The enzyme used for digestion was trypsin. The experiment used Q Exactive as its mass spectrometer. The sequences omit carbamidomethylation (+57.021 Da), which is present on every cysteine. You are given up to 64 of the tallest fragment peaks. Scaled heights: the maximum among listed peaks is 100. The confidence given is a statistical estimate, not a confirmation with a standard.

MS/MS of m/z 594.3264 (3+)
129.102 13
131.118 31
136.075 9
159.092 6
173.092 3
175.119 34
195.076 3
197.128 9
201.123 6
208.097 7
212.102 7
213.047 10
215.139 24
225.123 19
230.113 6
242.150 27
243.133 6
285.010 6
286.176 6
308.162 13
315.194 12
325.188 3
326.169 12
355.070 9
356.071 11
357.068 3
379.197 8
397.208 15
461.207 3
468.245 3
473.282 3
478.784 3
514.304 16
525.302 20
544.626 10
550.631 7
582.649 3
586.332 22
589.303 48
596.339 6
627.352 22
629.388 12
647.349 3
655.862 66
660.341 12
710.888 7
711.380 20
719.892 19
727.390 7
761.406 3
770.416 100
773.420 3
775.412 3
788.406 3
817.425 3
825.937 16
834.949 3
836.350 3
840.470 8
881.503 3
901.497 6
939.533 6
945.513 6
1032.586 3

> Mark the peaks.
y1 +R at 175.119, y4 +NLA at 473.282, y5 +R at 629.388, y5 2+ at 315.194, y8 2+ +VID at 478.784, y9 2+ +A at 514.304, y11 2+ +PE at 627.352, y12 2+ +G at 655.862, y13 2+ +Q at 719.892, y14 2+ +T at 770.416, b2 +LQ at 242.150, y6-NH3 at 727.390, y7-NH3 at 840.470, y8-NH3 at 939.533, y12-NH3 2+ at 647.349, y13-H2O 2+ at 710.888, y13-NH3 2+ at 711.380, y14-H2O 2+ at 761.406, y15-NH3 2+ at 825.937, b2-NH3 at 225.123, b3-H2O at 325.188, b3-NH3 at 326.169, int QT-H2O at 212.102, int QT at 230.113, int PEAV at 397.208

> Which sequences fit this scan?
1. LQTQGPEAVIDRNLAR [0.99]
Probable second peptide in the scan: EITALAPPTM[+15.9949]K (2+, m/z 594.32): b2 at 243.133, y5 at 589.303, y6 at 660.341, y7 at 773.420, y9 at 945.513